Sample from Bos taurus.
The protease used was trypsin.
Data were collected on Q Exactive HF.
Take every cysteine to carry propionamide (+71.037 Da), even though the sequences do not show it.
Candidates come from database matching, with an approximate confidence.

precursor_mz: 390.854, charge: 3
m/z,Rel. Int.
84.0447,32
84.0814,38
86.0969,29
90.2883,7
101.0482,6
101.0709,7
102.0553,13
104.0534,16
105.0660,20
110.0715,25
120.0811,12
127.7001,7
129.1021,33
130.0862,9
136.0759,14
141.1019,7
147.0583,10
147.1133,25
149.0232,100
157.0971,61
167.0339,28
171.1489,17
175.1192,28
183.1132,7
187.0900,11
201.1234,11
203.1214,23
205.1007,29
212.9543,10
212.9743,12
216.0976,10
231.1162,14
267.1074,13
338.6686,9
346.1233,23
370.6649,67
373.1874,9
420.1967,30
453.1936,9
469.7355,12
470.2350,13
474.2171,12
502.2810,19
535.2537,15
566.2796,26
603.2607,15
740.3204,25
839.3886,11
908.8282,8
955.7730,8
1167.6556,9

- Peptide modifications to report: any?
  Nope.

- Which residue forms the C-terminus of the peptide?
  Aspartate, i.e. D.

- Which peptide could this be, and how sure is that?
  TMVVHEKPDD
Chance of being right: 99%

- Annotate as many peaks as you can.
  84.0447: imm. E-18, 84.0814: imm. K-17, 102.0553: imm. E, 104.0534: imm. M, 110.0715: imm. H, 205.1007: a2, 346.1233: y3, 370.6649: y6^2, 420.1967: y7^2, 469.7355: y8^2, 470.2350: y8^2 iso1, 474.2171: y4, 535.2537: y9^2, 603.2607: y5, 740.3204: y6, 839.3886: y7

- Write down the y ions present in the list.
  y3, y4, y5, y6, y7, y8 and y9.

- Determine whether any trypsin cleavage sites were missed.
  Zero missed sites.

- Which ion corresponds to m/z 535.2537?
  For m/z 535.2537, the assignment is y9^2: the last 9 residues (MVVHEKPDD), charge 2+.